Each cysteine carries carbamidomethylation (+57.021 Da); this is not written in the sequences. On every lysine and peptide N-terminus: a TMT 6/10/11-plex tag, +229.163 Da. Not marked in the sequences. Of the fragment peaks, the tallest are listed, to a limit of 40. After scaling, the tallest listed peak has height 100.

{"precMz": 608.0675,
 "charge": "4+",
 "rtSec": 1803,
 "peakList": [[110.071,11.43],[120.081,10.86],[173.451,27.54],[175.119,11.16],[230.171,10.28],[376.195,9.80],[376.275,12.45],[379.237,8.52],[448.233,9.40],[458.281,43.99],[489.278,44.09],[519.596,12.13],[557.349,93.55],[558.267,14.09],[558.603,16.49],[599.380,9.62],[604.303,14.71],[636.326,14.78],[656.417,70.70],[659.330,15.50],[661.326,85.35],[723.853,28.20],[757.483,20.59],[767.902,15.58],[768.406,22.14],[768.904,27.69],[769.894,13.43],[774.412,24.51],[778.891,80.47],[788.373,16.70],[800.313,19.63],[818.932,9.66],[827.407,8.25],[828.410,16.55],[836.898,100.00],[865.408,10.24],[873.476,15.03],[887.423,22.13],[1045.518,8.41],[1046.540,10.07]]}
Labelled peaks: no assignments
Matches: no peptide assigned
Precursor neutral mass: 2428.241 Da

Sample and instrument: Sample organism: Arabidopsis thaliana. Sample conditions: material: seedling. Proteolytic enzyme: trypsin. Tandem mass spectra were obtained on Q Exactive by means of HCD fragmentation.